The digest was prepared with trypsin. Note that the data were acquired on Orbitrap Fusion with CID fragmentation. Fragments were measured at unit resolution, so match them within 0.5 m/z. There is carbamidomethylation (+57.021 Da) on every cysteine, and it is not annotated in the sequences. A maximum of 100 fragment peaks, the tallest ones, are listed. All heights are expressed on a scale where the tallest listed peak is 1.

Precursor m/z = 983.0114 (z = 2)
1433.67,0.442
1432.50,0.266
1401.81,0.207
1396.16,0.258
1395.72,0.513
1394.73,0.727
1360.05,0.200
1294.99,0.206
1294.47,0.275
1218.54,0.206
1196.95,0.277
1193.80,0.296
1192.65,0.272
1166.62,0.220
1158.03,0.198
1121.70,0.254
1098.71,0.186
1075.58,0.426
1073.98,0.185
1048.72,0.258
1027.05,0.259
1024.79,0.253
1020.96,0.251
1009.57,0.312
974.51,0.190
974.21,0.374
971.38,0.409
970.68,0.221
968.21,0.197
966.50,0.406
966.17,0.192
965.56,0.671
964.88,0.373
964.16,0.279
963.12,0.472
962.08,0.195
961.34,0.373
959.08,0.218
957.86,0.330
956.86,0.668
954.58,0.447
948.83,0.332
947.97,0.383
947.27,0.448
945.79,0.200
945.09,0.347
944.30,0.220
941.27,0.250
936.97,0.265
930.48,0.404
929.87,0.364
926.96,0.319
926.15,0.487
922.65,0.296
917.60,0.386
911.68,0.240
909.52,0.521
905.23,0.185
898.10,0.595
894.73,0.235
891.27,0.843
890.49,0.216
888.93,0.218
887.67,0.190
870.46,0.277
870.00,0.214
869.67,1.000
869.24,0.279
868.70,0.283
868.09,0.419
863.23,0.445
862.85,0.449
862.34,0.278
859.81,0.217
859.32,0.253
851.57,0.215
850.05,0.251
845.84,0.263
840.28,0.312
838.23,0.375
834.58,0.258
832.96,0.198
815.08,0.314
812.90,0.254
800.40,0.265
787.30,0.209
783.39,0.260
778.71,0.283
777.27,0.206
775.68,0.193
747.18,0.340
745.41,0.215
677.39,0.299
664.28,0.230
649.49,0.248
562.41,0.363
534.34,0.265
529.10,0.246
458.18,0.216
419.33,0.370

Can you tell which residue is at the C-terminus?
That is arginine (R).

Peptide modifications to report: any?
No modifications to list.

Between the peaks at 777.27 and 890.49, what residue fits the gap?
The gap comes to 113.22. The residue that fits is leucine or isoleucine (L/I), residue mass 113.08.

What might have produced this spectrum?
  IQVMVTTGGTSLKDDIMR (confidence 99%)

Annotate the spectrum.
{"y3": 419.33, "y4": 534.34, "y5": 649.49, "a7": 745.41, "y6": 777.27, "y15++": 812.90, "y7": 890.49, "precursor-H2O++": 974.21, "b11": 1075.58, "y11": 1192.65, "y13": 1394.73, "y13 13C": 1395.72}

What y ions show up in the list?
y3, y4, y5, y6, y7, y11, y13 and y15.